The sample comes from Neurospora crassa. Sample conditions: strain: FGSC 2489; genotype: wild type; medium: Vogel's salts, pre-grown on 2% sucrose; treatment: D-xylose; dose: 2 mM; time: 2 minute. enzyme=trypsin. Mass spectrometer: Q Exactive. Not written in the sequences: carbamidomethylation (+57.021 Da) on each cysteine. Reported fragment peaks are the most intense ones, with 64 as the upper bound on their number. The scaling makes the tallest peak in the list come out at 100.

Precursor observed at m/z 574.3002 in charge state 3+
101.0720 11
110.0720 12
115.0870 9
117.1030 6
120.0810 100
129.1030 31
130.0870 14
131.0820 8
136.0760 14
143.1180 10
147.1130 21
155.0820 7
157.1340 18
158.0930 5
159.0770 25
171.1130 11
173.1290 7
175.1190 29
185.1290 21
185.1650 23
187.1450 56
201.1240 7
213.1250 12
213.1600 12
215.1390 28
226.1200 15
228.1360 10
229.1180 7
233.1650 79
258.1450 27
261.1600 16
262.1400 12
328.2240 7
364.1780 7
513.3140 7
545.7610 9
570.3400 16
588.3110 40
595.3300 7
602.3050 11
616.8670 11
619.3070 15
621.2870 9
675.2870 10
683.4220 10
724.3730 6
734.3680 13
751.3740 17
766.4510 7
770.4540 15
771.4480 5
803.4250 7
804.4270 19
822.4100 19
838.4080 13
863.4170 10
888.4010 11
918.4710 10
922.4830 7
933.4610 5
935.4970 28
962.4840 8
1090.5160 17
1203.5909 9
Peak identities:
ion	m/z
y1	147.1130
y2	262.1400
y6	619.3070
y8	804.4270
y9	918.4710
y11	1090.5160
y11^2	545.7610
y12	1203.5909
y12^2	602.3050
b2	261.1600
b8	803.4250
y1-H2O	129.1030
y1-NH3	130.0870
a2	233.1650
int SAV	258.1450
imm F	120.0810
Assignment: FISAVLGDNGKGSNVDK (confident)
PTMs: none | Monoisotopic mass: 1719.8792 Da | Precursor mass error: -0.2 ppm | Intensity explained: 38% | Cleavages seen: 8 of 16 | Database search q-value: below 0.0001 | Measured neutral mass: 1719.879 Da